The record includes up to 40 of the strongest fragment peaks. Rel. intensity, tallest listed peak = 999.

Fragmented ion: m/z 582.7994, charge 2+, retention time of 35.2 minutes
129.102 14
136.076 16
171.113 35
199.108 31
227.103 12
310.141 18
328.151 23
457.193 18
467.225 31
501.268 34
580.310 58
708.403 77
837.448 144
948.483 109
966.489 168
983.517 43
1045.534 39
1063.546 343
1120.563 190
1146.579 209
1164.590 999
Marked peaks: 136.076 is imm. Y, 171.113 is a(2), 199.108 is b(2), 227.103 is PE internal, 310.141 is b(3)-H2O, 328.151 is b(3), 457.193 is b(4), 467.225 is y(3), 580.310 is y(4), 708.403 is y(5), 837.448 is y(6), 948.483 is y(7)-H2O, 966.489 is y(7), 983.517 is b(8), 1045.534 is y(8)-H2O, 1063.546 is y(8), 1164.590 is prec
Candidate: TPEEKIREY - secure
Modifications: none; Molecular formula: C51H81N13O18; Matched intensity: 83%; Cleavages seen: 7 of 8; Species: Homo sapiens

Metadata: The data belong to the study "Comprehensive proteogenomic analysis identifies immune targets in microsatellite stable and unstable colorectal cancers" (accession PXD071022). Organism(s): Homo sapiens. Sample conditions: material: primary tumor tissue (sigmoid colon); clinical group: colon adenocarcinoma; extract: HLA class I peptides (W6/32 immunoprecipitation). Measurement was carried out with no protease digestion. Data acquired on Orbitrap Ascend.